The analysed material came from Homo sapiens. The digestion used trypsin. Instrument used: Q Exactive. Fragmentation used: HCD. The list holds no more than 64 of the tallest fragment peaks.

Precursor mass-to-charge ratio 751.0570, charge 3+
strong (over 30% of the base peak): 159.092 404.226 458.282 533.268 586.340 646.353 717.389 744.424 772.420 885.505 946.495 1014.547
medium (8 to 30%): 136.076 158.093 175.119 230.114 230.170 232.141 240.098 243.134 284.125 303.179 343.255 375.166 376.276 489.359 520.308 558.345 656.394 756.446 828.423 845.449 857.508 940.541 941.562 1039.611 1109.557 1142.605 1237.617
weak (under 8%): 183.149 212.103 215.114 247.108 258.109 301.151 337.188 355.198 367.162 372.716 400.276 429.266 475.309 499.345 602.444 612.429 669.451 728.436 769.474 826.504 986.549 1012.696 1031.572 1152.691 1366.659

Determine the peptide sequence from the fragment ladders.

From precursor m/z 751.0570 and charge 3+, the neutral mass comes to 2250.149 Da.

From the C-terminus, the y series, with water plus one proton (19.018) as its origin:
y1 175.119: +156.101 = R
y2 232.141: +57.022 = G
y3 303.179: +71.038 = A
y4 404.226: +101.047 = T
y5 533.268: +129.042 = E
y6 646.353: +113.085 = L/I
y7 717.389: +71.036 = A
y8 845.449: +128.060 = Q
y9 946.495: +101.046 = T
y10 1109.557: +163.062 = Y
y11 1237.617: +128.060 = Q
y12 1366.659: +129.042 = E
Difference between MH+ and the last y ion: 884.50 = an unread stretch

b ladder, read from the N-terminal end, beginning with a proton (1.007):
b1 343.255: +342.248 = L/I with the terminal +229.16
b2 458.282: +115.027 = D
b3 586.340: +128.058 = Q
b4 772.420: +186.080 = W
b5 885.505: +113.085 = L/I
b6 1014.547: +129.042 = E
b7 1142.605: +128.058 = Q

Peptide: [TMT6plex]-IDQWLEQYTQAIETAGR | calculated mass: 2250.148 Da. The steps do not tell L from I, so the letters chosen there are not shown by the ladders.

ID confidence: confident
Peak labels: {"175.119": "y1+", "232.141": "y2+", "303.179": "y3+", "404.226": "y4+", "533.268": "y5+", "646.353": "y6+", "717.389": "y7+", "845.449": "y8+", "946.495": "y9+", "1109.557": "y10+", "1237.617": "y11+", "1366.659": "y12+", "343.255": "b1+", "458.282": "b2+", "586.340": "b3+", "772.420": "b4+", "885.505": "b5+", "1014.547": "b6+", "1142.605": "b7+", "158.093": "y1-NH3+", "215.114": "y2-NH3+", "828.423": "y8-NH3+", "558.345": "a3+", "744.424": "a4+", "857.508": "a5+", "986.549": "a6+", "212.103": "internal-TQ-H2O", "230.114": "internal-TQ", "240.098": "internal-EQ-H2O", "243.134": "internal-LE", "258.109": "internal-EQ", "301.151": "internal-TQA", "136.076": "imm Y", "159.092": "imm W", "230.170": "intact tag"}